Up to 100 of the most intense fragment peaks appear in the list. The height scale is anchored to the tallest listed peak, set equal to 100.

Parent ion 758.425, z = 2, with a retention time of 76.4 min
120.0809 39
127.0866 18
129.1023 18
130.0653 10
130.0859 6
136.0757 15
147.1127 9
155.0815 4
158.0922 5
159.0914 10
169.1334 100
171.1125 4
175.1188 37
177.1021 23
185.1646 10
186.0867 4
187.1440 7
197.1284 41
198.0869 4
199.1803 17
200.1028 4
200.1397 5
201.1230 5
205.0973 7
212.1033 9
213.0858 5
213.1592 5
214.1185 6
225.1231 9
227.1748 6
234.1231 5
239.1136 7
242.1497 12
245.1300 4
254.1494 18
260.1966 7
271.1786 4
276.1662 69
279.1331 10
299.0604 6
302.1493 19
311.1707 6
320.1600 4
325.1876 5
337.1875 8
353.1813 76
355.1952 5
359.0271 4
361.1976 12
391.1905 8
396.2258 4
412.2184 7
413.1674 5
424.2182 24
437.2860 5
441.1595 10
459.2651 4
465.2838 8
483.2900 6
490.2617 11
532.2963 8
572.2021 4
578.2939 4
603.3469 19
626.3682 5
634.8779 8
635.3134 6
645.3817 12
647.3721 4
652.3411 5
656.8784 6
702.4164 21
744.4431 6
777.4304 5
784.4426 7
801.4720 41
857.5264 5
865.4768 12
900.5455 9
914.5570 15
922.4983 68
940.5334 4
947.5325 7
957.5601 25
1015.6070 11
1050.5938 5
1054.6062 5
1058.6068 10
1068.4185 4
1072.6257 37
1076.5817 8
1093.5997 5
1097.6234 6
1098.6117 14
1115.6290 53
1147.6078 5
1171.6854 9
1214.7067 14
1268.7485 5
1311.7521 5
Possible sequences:
1. GFPVGTGVGVLK[Carbamyl]WR | strong
Modified residues: carbamylation on K12
Chemical formula: C71H110N20O17
Share of listed intensity explained: 31%
Bonds covered: 12 of 13
Taxon: Salpingoeca rosetta
Neutral mass: 1514.835 Da
Ion assignments: y1+ at 175.1188, y2+ at 361.1976, y3+ at 532.2963, y4+ at 645.3817, y5+ at 744.4431, y6+ at 801.4720, y7+ at 900.5455, y8+ at 957.5601, y9+ at 1058.6068, y10+ at 1115.6290, y11+ at 1214.7067, y12+ at 1311.7521, b2+ at 205.0973, b3+ at 302.1493, y1-NH3+ at 158.0922, y6-NH3+ at 784.4426, y8-NH3+ at 940.5334, y10-H2O+ at 1097.6234, y10-NH3+ at 1098.6117, y12-H2O++ at 647.3721, a2+ at 177.1021, int GVG at 214.1185, int PVG at 254.1494, int PVGT at 355.1952, int PVGTG at 412.2184, Imm-F at 120.0809, Imm-W at 159.0914

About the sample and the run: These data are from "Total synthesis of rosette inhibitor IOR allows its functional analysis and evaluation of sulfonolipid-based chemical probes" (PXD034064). Proteins were digested with trypsin.